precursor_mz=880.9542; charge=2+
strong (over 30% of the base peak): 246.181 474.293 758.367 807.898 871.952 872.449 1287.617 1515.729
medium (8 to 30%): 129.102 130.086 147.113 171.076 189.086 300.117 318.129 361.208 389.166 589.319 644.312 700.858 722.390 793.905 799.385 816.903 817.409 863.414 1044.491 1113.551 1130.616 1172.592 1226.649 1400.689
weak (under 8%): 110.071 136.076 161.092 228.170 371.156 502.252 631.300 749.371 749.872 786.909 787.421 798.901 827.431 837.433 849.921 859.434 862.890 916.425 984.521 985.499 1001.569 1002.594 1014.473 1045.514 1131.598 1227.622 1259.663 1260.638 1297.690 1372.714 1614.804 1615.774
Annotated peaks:
ion	m/z
y1-H2O	129.102
y1-NH3	130.086
y1	147.113
a2	161.092
b2-H2O	171.076
b2	189.086
y2-H2O	228.170
y2	246.181
b3-H2O	300.117
b3	318.129
y3	361.208
b4-H2O	371.156
b4	389.166
y4	474.293
b5	502.252
y5	589.319
b6	631.300
b11^2	644.312
b12^2	700.858
y12^2	722.390
b13-H2O^2	749.371
b13-H2O^2 iso1	749.872
b13^2	758.367
y13^2	786.909
b14-H2O^2	798.901
b14-NH3^2	799.385
b14^2	807.898
y14^2	837.433
prec-H2O^2	871.952
prec-NH3^2	872.449
b8	916.425
y8	1001.569
b9	1044.491
y9	1130.616
b10	1172.592
y10	1259.663
b11	1287.617
b12	1400.689
b13	1515.729
b14	1614.804
Match: STEALEERQKDLDVK (confidence 99%)
Modifications: none
Molecular formula: C73H125N21O29
Calculated monoisotopic mass: 1759.8952 Da
Error: -0.8 ppm
Matched intensity: 81%
Protein match: C4-type zinc ribbon domain-containing protein (DWX27_05380, A0A3E4I7M2)
Protein positions: 141-155
Protein's organism: Bacteroides intestinalis
Neutral mass: 1759.894 Da
Order not fixed by the main ion series: none

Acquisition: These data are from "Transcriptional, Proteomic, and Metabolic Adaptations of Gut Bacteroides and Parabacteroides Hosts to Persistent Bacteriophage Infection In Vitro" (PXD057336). enzyme=trypsin. Note that the data were acquired on Orbitrap Exploris 480 with HCD fragmentation.